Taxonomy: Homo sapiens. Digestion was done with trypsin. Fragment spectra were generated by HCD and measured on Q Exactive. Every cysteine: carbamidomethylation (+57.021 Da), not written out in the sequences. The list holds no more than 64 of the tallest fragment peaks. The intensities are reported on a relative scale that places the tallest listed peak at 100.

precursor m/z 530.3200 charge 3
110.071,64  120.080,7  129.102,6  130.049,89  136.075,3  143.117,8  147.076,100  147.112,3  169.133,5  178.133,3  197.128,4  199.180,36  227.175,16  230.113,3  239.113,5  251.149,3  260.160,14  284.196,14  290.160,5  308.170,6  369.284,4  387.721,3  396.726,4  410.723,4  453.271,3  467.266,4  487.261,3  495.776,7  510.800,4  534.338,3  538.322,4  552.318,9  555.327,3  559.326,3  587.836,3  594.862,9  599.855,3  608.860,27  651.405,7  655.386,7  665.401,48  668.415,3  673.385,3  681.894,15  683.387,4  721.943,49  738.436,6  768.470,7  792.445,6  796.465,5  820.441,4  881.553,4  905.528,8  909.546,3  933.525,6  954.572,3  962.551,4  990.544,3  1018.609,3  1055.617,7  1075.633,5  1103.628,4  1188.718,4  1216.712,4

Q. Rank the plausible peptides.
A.
#1 LLGIHTQTRPVIIQ [secure, 99%]

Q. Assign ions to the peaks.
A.
- 147.076: y1
- 260.160: y2
- 954.572: y8
- 1055.617: y9
- 681.894: y12++
- 738.436: y13++
- 227.175: b2
- 284.196: b3
- 534.338: b5
- 510.800: b9++
- 559.326: b10++
- 1216.712: b11
- 608.860: b11++
- 665.401: b12++
- 721.943: b13++
- 130.049: y1-NH3
- 587.836: y10-H2O++
- 673.385: y12-NH3++
- 599.855: b11-H2O++
- 199.180: a2
- 1188.718: a11
- 169.133: PV-CO internal
- 197.128: PV internal
- 230.113: TQ internal
- 239.113: HT internal
- 251.149: IH internal
- 308.170: GIH internal
- 487.261: TQTR internal
- 110.071: immonium H

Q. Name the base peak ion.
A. mz=147.076; ion=y1; description=the last residue (Q), charge 1+